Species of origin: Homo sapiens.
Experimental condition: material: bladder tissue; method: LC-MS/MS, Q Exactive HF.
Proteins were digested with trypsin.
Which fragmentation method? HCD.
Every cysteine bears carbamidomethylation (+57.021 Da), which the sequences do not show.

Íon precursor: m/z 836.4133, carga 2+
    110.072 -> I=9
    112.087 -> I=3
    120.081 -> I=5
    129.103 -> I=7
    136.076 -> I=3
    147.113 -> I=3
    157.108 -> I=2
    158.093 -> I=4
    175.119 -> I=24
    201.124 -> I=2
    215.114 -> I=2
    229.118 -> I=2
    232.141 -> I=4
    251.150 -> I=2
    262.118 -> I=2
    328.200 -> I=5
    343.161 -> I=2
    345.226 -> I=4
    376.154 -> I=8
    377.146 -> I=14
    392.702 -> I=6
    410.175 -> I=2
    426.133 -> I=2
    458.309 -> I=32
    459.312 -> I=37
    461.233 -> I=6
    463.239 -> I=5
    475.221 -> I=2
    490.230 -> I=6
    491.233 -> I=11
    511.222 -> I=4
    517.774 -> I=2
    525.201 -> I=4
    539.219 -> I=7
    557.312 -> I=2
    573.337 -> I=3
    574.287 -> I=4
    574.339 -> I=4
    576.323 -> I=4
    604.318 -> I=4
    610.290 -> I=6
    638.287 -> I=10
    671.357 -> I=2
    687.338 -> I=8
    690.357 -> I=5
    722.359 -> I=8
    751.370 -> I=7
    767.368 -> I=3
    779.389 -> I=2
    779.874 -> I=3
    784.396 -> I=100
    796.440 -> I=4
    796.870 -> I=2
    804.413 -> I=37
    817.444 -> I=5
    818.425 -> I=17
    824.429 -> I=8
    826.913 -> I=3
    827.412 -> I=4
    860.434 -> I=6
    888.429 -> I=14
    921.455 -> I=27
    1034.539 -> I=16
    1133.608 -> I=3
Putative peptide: LDM[Oxidation]YVLHPPSAGAER 99%
Modified residues: oxidation on M3
Chemical formula: C73H114N20O23S
Calculated mass: 1670.8086 Da
Error: +2.0 ppm
Bonds covered: 9 of 14
Protein match: Microtubule-associated protein 1S (MAP1S, Q66K74)
Location: 393-407
Peaks accounted for: y(8) = 784.396 | parent-CH4SO^2 = 804.413 | y(9) = 921.455 | y(1) = 175.119 | y(10) = 1034.539 | b(7) = 888.429 | b(5) = 638.287 | Imm-H = 110.072 | b(7)-CH4SO = 824.429 | b(3) = 376.154 | y(13)^2 = 722.359 | y(7) = 687.338 | b(4) = 539.219 | b(6) = 751.370 | a(7) = 860.434 | a(5) = 610.290 | y(9)^2 = 461.233 | y(8)^2 = 392.702 | y(13)-CH4SO^2 = 690.357 | b(5)-CH4SO = 574.287 | internal-DM[Oxidation]YV = 525.201 | parent-H2O^2 = 827.412 | y(1)-NH3 = 158.093 | a(4) = 511.222 | Imm-R-NH3 = 112.087 | y(11) = 1133.608 | y(8)-NH3 = 767.368 | y(14)^2 = 779.874 | Imm-Y = 136.076 | internal-LH = 251.150 | a(2) = 201.124 | b(4)-CH4SO = 475.221 | internal-M[Oxidation]YV = 410.175 | y(1)-H2O = 157.108 | internal-DM[Oxidation]Y = 426.133 | b(2) = 229.118 | y(10)^2 = 517.774